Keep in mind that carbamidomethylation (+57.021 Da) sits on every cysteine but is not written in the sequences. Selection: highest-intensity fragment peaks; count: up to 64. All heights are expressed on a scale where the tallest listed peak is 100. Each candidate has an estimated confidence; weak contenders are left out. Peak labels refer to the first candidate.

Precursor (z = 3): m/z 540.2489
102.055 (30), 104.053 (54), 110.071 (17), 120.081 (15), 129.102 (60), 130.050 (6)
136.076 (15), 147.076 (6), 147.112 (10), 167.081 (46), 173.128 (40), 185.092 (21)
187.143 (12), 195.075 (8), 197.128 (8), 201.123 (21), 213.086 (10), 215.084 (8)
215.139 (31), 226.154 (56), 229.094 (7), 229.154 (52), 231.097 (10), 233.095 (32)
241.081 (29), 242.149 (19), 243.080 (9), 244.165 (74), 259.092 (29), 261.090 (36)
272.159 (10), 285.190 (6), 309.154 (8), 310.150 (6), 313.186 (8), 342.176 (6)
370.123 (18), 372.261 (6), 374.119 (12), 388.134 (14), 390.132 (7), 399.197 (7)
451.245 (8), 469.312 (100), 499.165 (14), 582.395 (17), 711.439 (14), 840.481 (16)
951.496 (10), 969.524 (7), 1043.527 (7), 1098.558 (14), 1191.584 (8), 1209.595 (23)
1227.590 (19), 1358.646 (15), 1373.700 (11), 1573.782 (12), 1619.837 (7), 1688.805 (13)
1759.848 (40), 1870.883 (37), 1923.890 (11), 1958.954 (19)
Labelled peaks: 102.055 is a1 | 104.053 is Imm-M | 129.102 is y1-H2O | 147.112 is y1 | 226.154 is y2-H2O | 233.095 is a2 | 243.080 is b2-H2O | 244.165 is y2 | 261.090 is b2 | 370.123 is internal-EEE-H2O | 372.261 is y3 | 374.119 is b3-H2O | 388.134 is internal-EEE | 390.132 is internal-MEE | 469.312 is y4 | 582.395 is y5 | 711.439 is y6 | 840.481 is y7 | 969.524 is y8 | 1098.558 is y9 | 1209.595 is y10-H2O | 1358.646 is y11
Call: EMMEEEEEIPKPK
Certainty: 0.99
Runners-up: none
Modified residues: none | Molecular formula: C68H111N15O26S2 | Calculated mass: 1617.7266 Da | Precursor mass error: -1.1 ppm | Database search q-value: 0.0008 | Neutral mass: 1617.725 Da

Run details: The biological material was derived from Mus musculus. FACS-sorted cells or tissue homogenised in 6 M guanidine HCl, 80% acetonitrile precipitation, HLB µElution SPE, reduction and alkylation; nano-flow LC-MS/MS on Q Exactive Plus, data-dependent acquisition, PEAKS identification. Measurement was carried out with no protease digestion.